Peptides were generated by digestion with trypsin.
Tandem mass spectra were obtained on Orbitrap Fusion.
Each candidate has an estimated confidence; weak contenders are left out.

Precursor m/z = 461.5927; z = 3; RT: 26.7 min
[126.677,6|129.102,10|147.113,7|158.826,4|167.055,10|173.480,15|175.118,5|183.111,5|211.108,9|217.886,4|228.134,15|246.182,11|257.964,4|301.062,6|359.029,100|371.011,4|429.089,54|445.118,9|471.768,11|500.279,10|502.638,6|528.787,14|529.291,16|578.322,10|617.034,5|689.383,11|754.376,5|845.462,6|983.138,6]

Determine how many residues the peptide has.
Length: 14 residues.

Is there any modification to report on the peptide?
No, there is none to report.

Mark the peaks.
y1 +K = 147.113 | y2 +V = 246.182 | y6 = 689.383 | y8 +GV = 845.462 | y9 2+ +P = 471.768 | y10 2+ +G = 500.279 | y11 2+ +G = 528.787 | y12 2+ +V = 578.322 | b2 +VQ = 228.134 | y1-H2O = 129.102 | b2-NH3 = 211.108 | y11 2+ isotope = 529.291

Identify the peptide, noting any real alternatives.
1) VQVGGPGVEKGEVK, 99%

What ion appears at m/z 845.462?
m/z 845.462 corresponds to y8, i.e. the last 8 residues (GVEKGEVK), charge 1+.

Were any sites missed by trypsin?
missed=1; after K10.